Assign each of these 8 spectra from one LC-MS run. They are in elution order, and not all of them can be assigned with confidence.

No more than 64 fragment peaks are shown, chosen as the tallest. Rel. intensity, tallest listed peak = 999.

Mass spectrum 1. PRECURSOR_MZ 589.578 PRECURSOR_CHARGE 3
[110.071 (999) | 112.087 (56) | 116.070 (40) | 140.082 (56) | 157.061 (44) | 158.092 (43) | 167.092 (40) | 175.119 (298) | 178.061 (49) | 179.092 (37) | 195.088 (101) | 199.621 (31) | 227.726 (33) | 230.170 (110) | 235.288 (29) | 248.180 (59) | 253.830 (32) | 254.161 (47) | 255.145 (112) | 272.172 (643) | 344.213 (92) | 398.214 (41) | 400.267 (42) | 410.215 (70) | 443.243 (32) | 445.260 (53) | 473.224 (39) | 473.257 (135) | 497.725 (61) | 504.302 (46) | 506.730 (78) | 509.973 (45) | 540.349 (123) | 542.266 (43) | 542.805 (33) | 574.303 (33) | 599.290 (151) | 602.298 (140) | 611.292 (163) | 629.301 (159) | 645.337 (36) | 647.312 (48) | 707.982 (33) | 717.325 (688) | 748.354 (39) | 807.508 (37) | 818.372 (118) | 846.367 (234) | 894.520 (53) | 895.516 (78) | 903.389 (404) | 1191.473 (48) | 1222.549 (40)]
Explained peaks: y1 at 175.119, y2 at 272.172, b1 at 344.213, b2 at 473.257, b3 at 602.298, b4 at 717.325, b5 at 846.367, b6 at 903.389, y1-NH3 at 158.092, y2-H2O at 254.161, y2-NH3 at 255.145, y5-H3PO4 at 542.266, y6-H3PO4 at 629.301, a2 at 445.260, a3 at 574.303, a5 at 818.372, int GH-CO at 167.092, int GH at 195.088, imm(H) at 110.071, imm(R-NH3) at 112.087, intact tag at 230.170
Putative peptide: (+229.16)-NEEDEGHSNSS(+79.97)PR
Confidence in the match: 95%
Theoretical neutral mass: 1765.7107 Da | Bond coverage: 8 of 12 | Measured neutral mass: 1765.712 Da

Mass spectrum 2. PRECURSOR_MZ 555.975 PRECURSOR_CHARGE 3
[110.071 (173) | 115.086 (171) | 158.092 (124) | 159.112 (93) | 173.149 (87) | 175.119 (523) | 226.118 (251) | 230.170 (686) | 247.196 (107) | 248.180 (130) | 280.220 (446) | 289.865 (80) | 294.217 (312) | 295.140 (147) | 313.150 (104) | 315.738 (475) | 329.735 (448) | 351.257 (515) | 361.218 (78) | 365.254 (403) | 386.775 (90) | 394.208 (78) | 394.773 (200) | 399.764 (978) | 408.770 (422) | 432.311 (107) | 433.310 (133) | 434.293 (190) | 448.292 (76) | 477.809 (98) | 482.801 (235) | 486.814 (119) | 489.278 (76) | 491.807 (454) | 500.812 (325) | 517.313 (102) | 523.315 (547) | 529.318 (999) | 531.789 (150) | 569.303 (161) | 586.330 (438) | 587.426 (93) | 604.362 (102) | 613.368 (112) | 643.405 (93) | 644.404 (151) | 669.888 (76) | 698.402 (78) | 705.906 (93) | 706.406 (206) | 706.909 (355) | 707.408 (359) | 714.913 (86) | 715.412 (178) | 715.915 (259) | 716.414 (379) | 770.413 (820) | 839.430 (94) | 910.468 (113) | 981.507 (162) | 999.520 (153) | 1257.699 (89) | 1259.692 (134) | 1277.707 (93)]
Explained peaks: y1 at 175.119, y3 at 361.218, y4 at 489.278, y5 at 586.330, y7 at 770.413, b1 at 587.426, b1(2+) at 294.217, b2(2+) at 329.735, b3(2+) at 365.254, y1-NH3 at 158.092, y5-NH3 at 569.303, y8-H3PO4 at 839.430, y9-H3PO4 at 910.468, y10-H3PO4 at 981.507, b4-H3PO4(2+) at 399.764, b5-H3PO4(2+) at 448.292, b6-H3PO4(2+) at 491.807, b6-H2O(2+) at 531.789, b8-H3PO4(2+) at 604.362, prec-H3PO4(3+) at 523.315, int SPQ-H2O at 295.140, int SPQ at 313.150, intact tag at 230.170
Putative peptide: (+229.16)-K(+229.16)AAS(+79.97)PSPQSVR
Confidence in the match: 98%
Theoretical neutral mass: 1664.9017 Da | Bond coverage: 8 of 10 | Measured neutral mass: 1664.903 Da

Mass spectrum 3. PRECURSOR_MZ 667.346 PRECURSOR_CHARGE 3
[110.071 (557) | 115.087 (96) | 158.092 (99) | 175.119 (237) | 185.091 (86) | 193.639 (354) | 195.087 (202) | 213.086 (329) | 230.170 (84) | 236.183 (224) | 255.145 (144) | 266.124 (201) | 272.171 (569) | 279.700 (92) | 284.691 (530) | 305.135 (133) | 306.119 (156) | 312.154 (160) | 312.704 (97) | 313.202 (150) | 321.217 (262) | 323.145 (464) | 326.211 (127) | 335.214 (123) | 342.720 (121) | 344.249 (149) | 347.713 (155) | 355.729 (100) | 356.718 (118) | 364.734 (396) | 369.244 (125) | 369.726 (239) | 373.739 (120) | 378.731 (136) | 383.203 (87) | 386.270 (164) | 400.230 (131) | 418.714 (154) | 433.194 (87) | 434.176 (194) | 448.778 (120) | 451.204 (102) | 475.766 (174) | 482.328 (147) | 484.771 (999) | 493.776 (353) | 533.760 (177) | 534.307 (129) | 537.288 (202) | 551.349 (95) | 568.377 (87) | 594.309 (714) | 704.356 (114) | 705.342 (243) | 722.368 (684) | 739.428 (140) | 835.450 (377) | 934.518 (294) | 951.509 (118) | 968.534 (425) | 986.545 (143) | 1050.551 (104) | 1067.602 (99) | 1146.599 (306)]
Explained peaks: y1 at 175.119, y2 at 272.171, y3 at 400.230, y4 at 537.288, y5 at 594.309, y6 at 722.368, y7 at 835.450, y8 at 934.518, y10 at 1146.599, b1 at 386.270, b1(2+) at 193.639, b7(2+) at 533.760, y1-NH3 at 158.092, y2-NH3 at 255.145, y3-NH3 at 383.203, y6-NH3 at 705.342, b2-NH3 at 482.328, b3-H3PO4 at 568.377, b3-H3PO4(2+) at 284.691, b4-H3PO4(2+) at 335.214, b5-H3PO4(2+) at 378.731, b5-H2O(2+) at 418.714, b7-H3PO4 at 968.534, b7-H3PO4(2+) at 484.771, b8-H3PO4 at 1067.602, b8-H3PO4(2+) at 534.307, int SP at 185.091, int GH at 195.087, int PD at 213.086, int HQ at 266.124, int PDV at 312.154, int QGH at 323.145, int QGHQ at 451.204, imm(H) at 110.071, intact tag at 230.170
Putative peptide: (+229.16)-RLS(+79.97)TSPDVIQGHQPR
Confidence in the match: 95%
Theoretical neutral mass: 1999.0203 Da | Bond coverage: 10 of 14 | Measured neutral mass: 1999.016 Da

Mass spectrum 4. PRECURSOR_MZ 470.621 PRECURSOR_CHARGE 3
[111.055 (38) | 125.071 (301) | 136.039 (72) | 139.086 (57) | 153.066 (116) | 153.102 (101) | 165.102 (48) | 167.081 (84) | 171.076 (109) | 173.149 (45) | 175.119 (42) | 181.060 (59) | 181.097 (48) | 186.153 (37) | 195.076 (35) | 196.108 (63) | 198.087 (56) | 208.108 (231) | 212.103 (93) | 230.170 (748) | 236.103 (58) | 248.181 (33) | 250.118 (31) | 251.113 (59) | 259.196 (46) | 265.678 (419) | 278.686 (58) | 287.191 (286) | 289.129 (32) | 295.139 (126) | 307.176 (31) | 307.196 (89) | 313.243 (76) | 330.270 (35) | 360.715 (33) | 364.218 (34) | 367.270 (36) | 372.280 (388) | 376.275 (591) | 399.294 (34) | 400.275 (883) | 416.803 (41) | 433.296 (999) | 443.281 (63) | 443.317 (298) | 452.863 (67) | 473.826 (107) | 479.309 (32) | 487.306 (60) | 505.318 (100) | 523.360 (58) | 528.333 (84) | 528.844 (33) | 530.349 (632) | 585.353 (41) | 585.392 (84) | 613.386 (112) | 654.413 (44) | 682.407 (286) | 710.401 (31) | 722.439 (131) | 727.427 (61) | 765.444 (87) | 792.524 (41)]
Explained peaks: y1 at 376.275, y2 at 433.296, y3 at 530.349, y3(2+) at 265.678, b1 at 287.191, b2 at 400.275, b4 at 528.333, b6 at 722.439, a1 at 259.196, a2 at 372.280, a3 at 443.317, intact tag at 230.170
Putative peptide: (+229.16)-GLAGPPASPGK(+229.16)
Confidence in the match: 99%
Theoretical neutral mass: 1408.8444 Da | Bond coverage: 7 of 10 | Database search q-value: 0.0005 | Measured neutral mass: 1408.841 Da

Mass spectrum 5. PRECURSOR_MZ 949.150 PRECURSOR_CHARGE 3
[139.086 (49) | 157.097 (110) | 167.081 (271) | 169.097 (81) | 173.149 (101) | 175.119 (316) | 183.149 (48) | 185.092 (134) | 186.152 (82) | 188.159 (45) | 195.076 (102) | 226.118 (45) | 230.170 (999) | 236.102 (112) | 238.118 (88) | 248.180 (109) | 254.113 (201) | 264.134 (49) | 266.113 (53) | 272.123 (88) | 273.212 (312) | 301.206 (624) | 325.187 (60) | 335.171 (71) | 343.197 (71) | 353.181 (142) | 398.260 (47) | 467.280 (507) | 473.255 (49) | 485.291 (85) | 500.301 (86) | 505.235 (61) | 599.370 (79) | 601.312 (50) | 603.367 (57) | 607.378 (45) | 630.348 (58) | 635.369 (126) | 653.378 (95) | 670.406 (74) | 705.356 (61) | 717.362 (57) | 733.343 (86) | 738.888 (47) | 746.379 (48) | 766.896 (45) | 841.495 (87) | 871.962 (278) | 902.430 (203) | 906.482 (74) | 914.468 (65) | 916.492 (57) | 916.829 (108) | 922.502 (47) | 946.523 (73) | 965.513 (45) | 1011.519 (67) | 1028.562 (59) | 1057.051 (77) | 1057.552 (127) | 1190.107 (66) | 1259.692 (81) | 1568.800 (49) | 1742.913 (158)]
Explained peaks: y1 at 175.119, y4 at 505.235, y8 at 902.430, y9 at 1259.692, y9(2+) at 630.348, y12(2+) at 766.896, y14 at 1742.913, y14(2+) at 871.962, y18(2+) at 1057.051, b1 at 301.206, b2 at 398.260, b5 at 733.343, b3-H3PO4 at 467.280, b5-H3PO4 at 635.369, b8-H3PO4 at 906.482, a1 at 273.212, a5 at 705.356, prec-H3PO4(3+) at 916.492, int PSS-H2O at 254.113, int PSS at 272.123, int PAPS at 353.181, int PLGSEK(+229.16) at 841.495, intact tag at 230.170, prec-H3PO4(3+) iso1 at 916.829, y18(2+) iso1 at 1057.552
Putative peptide: (+229.16)-APS(+79.97)PAPSSVPLGSEK(+229.16)PSNVSQDR
Confidence in the match: 85%
Alternative assignments: none of these (prob. 15%)
Theoretical neutral mass: 2844.4424 Da | Bond coverage: 9 of 22 | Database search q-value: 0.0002 | Measured neutral mass: 2844.428 Da

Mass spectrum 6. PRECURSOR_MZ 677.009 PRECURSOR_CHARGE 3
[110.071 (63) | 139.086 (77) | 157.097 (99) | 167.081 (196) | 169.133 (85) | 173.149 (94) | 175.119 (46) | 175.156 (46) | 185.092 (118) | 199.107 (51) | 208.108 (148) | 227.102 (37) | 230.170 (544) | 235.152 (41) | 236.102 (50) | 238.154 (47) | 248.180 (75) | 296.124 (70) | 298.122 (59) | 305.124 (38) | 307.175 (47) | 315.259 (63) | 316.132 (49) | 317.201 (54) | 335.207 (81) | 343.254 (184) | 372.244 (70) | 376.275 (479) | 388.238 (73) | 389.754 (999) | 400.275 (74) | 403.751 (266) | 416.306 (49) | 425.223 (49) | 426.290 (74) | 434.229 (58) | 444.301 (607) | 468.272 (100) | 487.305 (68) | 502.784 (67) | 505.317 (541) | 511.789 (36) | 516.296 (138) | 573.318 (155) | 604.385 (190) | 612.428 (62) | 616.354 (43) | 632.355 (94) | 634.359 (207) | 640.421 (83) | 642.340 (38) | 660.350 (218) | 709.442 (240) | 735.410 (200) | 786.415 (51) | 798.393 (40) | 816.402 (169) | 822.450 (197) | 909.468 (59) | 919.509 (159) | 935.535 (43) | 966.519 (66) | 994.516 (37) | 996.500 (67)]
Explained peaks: y1 at 376.275, y2 at 505.317, y3 at 634.359, y4 at 735.410, y6 at 909.468, y7 at 996.500, b1 at 343.254, b2 at 444.301, b4 at 640.421, y2-H2O at 487.305, y3-H2O at 616.354, b2-H2O at 426.290, b5-H3PO4 at 709.442, b7-H3PO4 at 935.535, a1 at 315.259, a2 at 416.306, a4 at 612.428, intact tag at 230.170
Putative peptide: (+229.16)-LTPVS(+79.97)PESSSTEEK(+229.16)
Confidence in the match: 99%
Theoretical neutral mass: 2028.0070 Da | Bond coverage: 9 of 13 | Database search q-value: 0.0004 | Measured neutral mass: 2028.005 Da

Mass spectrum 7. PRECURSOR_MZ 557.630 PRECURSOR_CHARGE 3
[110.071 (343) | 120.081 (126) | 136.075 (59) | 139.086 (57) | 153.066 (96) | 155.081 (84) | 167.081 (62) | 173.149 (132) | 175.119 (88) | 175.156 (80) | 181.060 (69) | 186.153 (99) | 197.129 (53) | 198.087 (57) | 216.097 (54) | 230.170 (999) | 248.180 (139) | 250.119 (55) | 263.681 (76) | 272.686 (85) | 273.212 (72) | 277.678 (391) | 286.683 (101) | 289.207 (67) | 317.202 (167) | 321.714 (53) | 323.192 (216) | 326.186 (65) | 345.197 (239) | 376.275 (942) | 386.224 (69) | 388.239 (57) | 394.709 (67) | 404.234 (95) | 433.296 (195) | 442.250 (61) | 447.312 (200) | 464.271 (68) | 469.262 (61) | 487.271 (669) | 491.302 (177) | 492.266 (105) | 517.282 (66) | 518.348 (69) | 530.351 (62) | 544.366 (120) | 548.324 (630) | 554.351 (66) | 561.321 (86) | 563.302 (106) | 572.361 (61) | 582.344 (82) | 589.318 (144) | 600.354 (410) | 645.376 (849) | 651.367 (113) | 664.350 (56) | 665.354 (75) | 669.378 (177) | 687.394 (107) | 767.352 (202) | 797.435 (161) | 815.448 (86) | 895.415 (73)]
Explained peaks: y1 at 376.275, y2 at 491.302, y3 at 548.324, y4 at 645.376, y4(2+) at 323.192, b1 at 317.202, b2 at 404.234, b2-H2O at 386.224, b4-H3PO4 at 600.354, b5-H2O at 767.352, b6-H3PO4 at 815.448, b6-H2O at 895.415, a1 at 289.207, int PG at 155.081, int SQ-H2O at 198.087, int SQ at 216.097, intact tag at 230.170
Putative peptide: (+229.16)-SST(+79.97)LSQLPGDK(+229.16)
Confidence in the match: 60%
Alternative assignments: (+229.16)-SSTLS(+79.97)QLPGDK(+229.16) (prob. 35%)
The fragments leave the site open.
Measured neutral mass: 1669.868 Da

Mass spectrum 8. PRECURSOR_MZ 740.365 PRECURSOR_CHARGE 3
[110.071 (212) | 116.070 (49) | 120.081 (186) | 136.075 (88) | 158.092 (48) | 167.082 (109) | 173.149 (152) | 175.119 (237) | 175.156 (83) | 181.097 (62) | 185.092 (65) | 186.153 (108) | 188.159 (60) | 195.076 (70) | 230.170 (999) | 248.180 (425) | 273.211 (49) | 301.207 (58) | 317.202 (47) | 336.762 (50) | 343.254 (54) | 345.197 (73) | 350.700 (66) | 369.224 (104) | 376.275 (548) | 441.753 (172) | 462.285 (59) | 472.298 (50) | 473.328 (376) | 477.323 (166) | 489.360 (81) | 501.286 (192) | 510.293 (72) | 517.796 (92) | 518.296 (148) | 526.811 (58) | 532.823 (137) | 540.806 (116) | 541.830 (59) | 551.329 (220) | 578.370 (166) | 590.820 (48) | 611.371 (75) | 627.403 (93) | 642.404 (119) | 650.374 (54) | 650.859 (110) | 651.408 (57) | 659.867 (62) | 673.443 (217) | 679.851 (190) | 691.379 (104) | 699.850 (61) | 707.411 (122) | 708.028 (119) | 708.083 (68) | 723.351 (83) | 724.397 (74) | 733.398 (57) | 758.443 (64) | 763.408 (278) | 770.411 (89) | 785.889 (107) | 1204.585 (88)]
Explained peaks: y1 at 175.119, y3 at 369.224, b5(2+) at 540.806, b7(2+) at 679.851, b9(2+) at 785.889, y1-NH3 at 158.092, y5-H3PO4 at 551.329, y7-H3PO4 at 763.408, imm(Y) at 136.075, intact tag at 230.170
Putative peptide: (+229.16)-NSK(+229.16)YEYDPDIS(+79.97)PPR
Confidence in the match: 90%
Theoretical neutral mass: 2218.0713 Da | Bond coverage: 5 of 13 | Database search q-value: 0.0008 | Measured neutral mass: 2218.073 Da

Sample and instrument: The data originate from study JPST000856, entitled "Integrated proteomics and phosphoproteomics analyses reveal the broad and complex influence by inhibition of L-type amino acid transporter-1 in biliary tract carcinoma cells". The origin of the sample is Homo sapiens. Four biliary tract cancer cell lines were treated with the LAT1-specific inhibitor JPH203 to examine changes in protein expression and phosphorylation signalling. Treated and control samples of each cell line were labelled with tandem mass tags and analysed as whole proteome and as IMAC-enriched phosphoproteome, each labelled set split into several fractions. Sample conditions: strain: HuCCT1; material: biliary tract cancer cells; extract: IMAC phosphopeptide enrichment. Proteolysis was carried out with trypsin. These spectra were measured on Q Exactive.